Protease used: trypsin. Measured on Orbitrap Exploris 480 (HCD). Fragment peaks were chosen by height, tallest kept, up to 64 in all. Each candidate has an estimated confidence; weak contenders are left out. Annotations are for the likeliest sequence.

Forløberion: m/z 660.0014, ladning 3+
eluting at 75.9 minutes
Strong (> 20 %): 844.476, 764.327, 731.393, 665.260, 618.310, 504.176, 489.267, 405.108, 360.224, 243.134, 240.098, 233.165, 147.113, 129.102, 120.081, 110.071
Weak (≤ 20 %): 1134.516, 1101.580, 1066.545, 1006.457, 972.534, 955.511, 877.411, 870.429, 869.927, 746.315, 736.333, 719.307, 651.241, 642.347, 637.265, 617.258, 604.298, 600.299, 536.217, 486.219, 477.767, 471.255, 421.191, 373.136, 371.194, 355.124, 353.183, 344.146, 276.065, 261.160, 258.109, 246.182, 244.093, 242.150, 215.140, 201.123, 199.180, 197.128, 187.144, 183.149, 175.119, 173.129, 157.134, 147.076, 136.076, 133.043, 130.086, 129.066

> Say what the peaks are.
F immonium 120.081
y1-H2O 129.102
y1-NH3 130.086
C(cam) immonium 133.043
y1 147.113
int(IE-CO) 215.140
a2 233.165
int(EQ-H2O) 240.098
int(QL) 242.150
int(IE) 243.134
int(EN) 244.093
y2 246.182
int(EQ) 258.109
b2 261.160
int(C(+57.02)D) 276.065
int(DEV) 344.146
int(IEQ-H2O) 353.183
int(EEN-H2O) 355.124
y3 360.224
int(IEQ) 371.194
int(EEN) 373.136
int(C(+57.02)DE) 405.108
b3 421.191
y4-H2O 471.255
y8-H2O^2 477.767
int(LEEN) 486.219
y4 489.267
int(C(+57.02)DEV) 504.176
b4 536.217
y5-H2O 600.299
y5 618.310
a5 637.265
b5 665.260
y6 731.393
a6 736.333
b6-H2O 746.315
b6 764.327
y7 844.476
b7 877.411
y8-NH3 955.511
y8 972.534
b8 1006.457
y9 1101.580
b9 1134.516

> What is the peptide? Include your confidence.
1. FLC(+57.02)DEVIEQLLEENVK (99%)

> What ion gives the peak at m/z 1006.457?
m/z 1006.457 is assigned as b8, that is, the first 8 residues (FLCDEVIE), charge 1+.

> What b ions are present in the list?
b2, b3, b4, b5, b6, b7, b8 and b9.

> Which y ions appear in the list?
y1, y2, y3, y4, y5, y6, y7, y8 and y9.